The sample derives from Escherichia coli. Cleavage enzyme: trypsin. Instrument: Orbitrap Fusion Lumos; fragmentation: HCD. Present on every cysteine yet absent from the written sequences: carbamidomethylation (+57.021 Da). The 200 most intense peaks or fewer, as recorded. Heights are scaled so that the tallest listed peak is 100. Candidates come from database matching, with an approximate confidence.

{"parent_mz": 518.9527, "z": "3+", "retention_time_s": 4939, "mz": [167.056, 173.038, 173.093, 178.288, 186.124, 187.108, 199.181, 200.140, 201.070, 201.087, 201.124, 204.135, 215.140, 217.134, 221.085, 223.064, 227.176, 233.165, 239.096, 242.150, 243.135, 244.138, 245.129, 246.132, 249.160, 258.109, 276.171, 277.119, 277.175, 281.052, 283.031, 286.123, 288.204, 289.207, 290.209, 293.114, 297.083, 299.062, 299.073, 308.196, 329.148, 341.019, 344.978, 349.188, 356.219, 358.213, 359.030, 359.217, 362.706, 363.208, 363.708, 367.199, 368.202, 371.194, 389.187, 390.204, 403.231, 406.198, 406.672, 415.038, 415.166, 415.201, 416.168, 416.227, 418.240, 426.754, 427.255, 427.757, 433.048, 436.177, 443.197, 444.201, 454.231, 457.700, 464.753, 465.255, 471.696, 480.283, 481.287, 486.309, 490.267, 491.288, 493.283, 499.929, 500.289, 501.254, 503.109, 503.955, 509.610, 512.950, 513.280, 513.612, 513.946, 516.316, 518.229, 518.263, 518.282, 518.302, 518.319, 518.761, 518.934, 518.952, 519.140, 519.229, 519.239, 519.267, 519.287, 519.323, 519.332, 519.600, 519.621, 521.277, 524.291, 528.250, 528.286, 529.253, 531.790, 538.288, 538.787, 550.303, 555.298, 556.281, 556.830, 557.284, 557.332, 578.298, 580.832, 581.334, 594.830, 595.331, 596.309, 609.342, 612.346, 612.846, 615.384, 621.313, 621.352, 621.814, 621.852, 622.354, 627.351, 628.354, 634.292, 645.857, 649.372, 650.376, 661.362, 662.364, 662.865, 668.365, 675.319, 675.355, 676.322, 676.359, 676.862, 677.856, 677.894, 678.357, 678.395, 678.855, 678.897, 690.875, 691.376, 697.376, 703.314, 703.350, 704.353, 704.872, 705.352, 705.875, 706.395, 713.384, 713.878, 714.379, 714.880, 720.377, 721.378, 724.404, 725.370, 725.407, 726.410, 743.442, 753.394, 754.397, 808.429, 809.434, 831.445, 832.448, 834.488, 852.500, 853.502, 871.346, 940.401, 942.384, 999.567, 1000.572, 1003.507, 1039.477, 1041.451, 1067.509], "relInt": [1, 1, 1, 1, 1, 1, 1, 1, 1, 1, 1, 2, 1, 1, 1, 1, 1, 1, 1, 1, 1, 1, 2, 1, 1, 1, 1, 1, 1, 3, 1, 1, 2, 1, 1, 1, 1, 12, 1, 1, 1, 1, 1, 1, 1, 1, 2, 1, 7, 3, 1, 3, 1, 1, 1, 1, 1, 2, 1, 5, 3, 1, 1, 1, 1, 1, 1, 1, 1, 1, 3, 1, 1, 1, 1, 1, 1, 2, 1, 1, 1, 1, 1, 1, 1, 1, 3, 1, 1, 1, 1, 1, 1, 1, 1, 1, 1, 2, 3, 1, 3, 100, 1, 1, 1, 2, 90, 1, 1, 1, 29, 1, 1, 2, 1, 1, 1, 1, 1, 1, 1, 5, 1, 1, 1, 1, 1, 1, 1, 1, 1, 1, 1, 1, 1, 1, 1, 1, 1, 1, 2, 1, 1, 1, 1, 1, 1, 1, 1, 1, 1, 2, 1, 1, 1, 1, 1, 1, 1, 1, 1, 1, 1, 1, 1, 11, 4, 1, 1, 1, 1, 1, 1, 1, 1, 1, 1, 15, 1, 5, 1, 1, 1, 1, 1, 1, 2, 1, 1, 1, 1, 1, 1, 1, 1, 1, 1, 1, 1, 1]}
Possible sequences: unidentified